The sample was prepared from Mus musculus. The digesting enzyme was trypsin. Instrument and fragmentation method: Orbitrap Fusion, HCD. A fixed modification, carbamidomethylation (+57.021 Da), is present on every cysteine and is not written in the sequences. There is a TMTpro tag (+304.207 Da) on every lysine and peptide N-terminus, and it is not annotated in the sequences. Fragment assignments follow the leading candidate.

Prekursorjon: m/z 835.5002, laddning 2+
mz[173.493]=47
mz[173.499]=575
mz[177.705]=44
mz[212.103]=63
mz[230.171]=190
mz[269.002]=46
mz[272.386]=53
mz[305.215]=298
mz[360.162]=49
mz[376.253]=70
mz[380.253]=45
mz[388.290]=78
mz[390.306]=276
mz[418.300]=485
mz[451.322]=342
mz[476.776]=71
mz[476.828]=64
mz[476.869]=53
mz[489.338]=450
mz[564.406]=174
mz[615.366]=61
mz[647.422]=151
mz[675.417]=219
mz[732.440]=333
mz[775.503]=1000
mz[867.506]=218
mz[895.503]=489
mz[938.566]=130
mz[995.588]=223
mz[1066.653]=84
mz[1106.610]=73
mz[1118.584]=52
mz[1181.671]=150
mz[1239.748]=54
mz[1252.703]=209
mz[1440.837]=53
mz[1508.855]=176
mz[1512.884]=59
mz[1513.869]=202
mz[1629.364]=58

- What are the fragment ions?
  212.103 int PN, 305.215 intact tag, 390.306 a1, 418.300 b1, 451.322 y1, 489.338 b2, 564.406 y2, 647.422 a3, 675.417 b3, 732.440 b4, 775.503 y4, 867.506 a5, 895.503 b5, 938.566 y5, 995.588 y6, 1106.610 b7, 1181.671 y7, 1252.703 y8

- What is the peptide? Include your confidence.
  IAWGYPNLK
Certainty: 99%
Other possibilities: none close

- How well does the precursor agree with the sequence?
  The theoretical value, m/z 835.4997, yields a relative error of +0.6 ppm.

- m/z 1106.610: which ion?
  m/z 1106.610: b7, the first 7 residues (IAWGYPN), charge 1+.